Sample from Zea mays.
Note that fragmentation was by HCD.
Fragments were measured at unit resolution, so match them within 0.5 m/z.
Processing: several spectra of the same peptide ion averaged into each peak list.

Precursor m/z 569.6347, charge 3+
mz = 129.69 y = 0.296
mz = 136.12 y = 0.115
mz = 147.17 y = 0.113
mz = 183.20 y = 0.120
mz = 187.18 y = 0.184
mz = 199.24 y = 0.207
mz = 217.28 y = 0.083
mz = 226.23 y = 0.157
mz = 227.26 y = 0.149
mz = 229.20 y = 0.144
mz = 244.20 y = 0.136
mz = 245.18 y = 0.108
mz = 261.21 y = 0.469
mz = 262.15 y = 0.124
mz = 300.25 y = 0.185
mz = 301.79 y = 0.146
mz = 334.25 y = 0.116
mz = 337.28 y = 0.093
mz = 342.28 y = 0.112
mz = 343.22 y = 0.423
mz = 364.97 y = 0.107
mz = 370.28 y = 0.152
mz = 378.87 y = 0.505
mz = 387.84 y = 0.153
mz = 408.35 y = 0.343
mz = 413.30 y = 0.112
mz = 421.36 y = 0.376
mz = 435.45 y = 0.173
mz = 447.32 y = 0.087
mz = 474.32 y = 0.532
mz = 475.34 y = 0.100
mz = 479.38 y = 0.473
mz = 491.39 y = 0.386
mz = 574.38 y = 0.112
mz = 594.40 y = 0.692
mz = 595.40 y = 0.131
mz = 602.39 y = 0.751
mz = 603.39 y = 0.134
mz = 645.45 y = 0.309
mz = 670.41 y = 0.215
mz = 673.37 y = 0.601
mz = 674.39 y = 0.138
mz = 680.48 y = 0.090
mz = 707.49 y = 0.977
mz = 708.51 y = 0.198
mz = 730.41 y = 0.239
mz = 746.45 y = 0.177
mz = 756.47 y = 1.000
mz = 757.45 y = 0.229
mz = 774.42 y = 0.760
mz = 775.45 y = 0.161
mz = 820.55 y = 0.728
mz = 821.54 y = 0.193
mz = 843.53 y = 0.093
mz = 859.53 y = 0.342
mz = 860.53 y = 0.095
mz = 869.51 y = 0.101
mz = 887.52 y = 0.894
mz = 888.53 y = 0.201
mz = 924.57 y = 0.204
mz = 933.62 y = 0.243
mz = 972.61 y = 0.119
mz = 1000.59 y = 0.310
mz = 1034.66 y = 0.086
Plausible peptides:
* RADMQATLLLDAFNK, probability 99%
Modified residues: none | Calculated mass: 1705.8821 Da | Share of listed intensity explained: 70% | Cleavages seen: 12 of 14 | Residues the ladder does not order: R1-D3
Identified fragments: 147.17 (y1 +K); 261.21 (y2 +N); 408.35 (y3 +F); 479.38 (y4 +A); 594.40 (y5 +D); 707.49 (y6 +L); 820.55 (y7 +L); 933.62 (y8 +L); 1034.66 (y9 +T); 343.22 (b3 +RAD); 474.32 (b4 +M); 602.39 (b5 +Q); 301.79 (b5^2+); 673.37 (b6 +A); 337.28 (b6^2+); 774.42 (b7 +T); 387.84 (b7^2+); 887.52 (b8 +L); 1000.59 (b9 +L); 244.20 (y2-17); 756.47 (b7-18); 378.87 (b7-18^2+); 869.51 (b8-18); 435.45 (b8-18^2+); 574.38 (a5); 475.34 (b4 isotope); 595.40 (y5 isotope); 603.39 (b5 isotope); 674.39 (b6 isotope); 708.51 (y6 isotope); 757.45 (b7-18 isotope); 775.45 (b7 isotope); 821.54 (y7 isotope); 888.53 (b8 isotope)